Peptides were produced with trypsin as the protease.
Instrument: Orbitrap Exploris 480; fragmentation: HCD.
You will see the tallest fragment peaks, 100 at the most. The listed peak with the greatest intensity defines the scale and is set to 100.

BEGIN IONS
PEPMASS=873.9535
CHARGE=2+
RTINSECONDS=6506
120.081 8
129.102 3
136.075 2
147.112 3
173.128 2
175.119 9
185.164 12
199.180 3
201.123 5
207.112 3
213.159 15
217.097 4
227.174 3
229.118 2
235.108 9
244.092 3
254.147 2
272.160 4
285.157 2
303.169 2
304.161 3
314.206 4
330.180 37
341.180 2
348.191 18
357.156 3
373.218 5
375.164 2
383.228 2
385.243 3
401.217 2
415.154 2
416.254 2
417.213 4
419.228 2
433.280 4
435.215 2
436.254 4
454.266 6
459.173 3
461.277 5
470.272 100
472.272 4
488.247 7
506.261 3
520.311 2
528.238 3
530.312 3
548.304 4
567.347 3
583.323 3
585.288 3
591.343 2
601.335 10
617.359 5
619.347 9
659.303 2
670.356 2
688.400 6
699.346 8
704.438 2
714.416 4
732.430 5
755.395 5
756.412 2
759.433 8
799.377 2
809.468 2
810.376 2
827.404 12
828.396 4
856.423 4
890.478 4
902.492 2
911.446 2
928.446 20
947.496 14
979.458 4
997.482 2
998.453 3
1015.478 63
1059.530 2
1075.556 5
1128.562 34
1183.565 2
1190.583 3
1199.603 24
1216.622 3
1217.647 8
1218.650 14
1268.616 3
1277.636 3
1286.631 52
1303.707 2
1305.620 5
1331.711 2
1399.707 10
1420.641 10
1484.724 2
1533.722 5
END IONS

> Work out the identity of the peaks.
y1 175.119, y3 373.218, y4 470.272, y6 699.346, y7 827.404, y8 928.446, y9 1015.478, y10 1128.562, y11 1199.603, y12 1286.631, y13 1399.707, b2 235.108, b3 348.191, b4 461.277, b5 548.304, b6 619.347, b7 732.430, b12 1277.636, y7-NH3 810.376, y9-H2O 997.482, y9-NH3 998.453, y12-H2O 1268.616, b2-H2O 217.097, b3-H2O 330.180, b6-H2O 601.335, b7-H2O 714.416, b9-H2O 902.492, a2 207.112, a4 433.280, a5 520.311, a7 704.438, int(SL-CO) 173.128, int(LL-CO) 199.180, int(SL) 201.123, int(LL) 227.174, int(LSA-H2O) 254.147, int(LSA) 272.160, int(SLL) 314.206, int(LLSA) 385.243, immonium F 120.081

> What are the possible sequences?
#1 FSLLSALSTQNDPPTR [99%]